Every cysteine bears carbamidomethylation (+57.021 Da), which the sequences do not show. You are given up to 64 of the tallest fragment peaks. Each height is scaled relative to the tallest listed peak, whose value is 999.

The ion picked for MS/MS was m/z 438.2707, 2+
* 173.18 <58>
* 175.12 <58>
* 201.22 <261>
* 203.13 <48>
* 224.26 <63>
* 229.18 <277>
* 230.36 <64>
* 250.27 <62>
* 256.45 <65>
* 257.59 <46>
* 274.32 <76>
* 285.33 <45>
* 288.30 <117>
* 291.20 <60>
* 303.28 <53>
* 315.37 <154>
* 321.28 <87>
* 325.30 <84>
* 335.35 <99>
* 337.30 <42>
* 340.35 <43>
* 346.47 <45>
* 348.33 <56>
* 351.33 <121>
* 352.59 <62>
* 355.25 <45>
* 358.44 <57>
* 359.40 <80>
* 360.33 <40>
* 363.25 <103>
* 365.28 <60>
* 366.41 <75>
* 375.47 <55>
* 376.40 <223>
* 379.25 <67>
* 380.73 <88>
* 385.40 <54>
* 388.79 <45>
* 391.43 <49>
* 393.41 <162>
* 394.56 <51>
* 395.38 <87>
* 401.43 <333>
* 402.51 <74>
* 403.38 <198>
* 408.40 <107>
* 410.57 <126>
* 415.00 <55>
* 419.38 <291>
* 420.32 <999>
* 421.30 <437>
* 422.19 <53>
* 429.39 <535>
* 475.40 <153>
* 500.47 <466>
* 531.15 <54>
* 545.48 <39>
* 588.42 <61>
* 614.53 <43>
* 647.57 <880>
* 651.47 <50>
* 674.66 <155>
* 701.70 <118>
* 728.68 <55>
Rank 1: DLFVLLR [0.50] or DIFVLLR [0.50]
Mass alone cannot separate the I and L versions.
Matched peaks, assuming the first: a2 201.22, b2 229.18, y2 288.30, a3 348.33, b3 376.40, y3 401.43, y3 13C 402.51, parent-H2O(2+) 429.39, b4 475.40, y4 500.47, b5 588.42, y5 647.57, b6 701.70

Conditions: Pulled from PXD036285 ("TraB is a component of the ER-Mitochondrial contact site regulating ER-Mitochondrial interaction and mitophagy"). The sample under study is from Arabidopsis thaliana. Conditions of this sample: material: cell suspension culture; strain: PSB-D. Proteolytic enzyme: trypsin. MS/MS acquired on LTQ Orbitrap Velos. Fragment m/z values are accurate only to about 0.5.